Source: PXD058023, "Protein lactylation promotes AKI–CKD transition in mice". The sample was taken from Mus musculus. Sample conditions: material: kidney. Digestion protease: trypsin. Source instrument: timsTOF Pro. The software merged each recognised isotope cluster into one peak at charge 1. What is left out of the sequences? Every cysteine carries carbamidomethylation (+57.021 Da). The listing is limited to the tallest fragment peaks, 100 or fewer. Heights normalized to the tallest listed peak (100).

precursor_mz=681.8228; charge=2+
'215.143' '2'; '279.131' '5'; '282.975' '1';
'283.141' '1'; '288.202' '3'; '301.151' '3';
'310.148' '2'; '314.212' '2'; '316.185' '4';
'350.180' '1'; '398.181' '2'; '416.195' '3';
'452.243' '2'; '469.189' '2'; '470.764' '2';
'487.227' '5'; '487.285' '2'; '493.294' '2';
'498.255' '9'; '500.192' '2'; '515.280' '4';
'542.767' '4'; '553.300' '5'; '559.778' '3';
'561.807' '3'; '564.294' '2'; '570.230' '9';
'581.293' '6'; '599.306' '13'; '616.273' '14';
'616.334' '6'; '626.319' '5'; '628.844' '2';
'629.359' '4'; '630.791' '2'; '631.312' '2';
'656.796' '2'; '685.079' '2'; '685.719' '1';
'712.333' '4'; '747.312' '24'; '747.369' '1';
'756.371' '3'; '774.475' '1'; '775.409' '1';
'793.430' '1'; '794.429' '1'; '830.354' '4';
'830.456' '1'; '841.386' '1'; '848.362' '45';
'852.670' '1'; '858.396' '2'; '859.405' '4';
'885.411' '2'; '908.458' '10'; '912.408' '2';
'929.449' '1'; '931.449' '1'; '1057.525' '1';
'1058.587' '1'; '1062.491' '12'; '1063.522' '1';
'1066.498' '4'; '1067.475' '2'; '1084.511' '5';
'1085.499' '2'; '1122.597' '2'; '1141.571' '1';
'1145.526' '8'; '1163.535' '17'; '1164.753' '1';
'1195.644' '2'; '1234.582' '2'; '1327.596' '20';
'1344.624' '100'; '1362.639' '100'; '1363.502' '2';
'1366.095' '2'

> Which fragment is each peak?
mz,ion
279.131,y2 +PY
416.195,y3 +H
487.227,y4 +A
616.273,y5 +E
747.312,y6 +M
848.362,y7 +T
1062.491,y8 +K[hydroxyisobutyryl]
1163.535,y9 +T
1234.582,y10 +A
301.151,b3 +QAT
515.280,b4 +K[hydroxyisobutyryl]
616.334,b5 +T
747.369,b6 +M
1084.511,b9 +EAH
542.767,b9(2+)
398.181,y3-18
830.354,y7-18
1145.526,y9-18
283.141,b3-18
498.255,b4-17
599.306,b5-17
858.396,b7-18
929.449,b8-18
1066.498,b9-18
1067.475,b9-17
487.285,a4
1362.639,p
469.189,internal-MEAH

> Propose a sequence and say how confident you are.
QATK[hydroxyisobutyryl]TMEAHPY [90%]

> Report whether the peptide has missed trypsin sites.
No site was missed.

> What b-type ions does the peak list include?
b3, b4, b5, b6 and b9.

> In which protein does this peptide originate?
Complement C3 (C3, P01027), residues 436 to 446.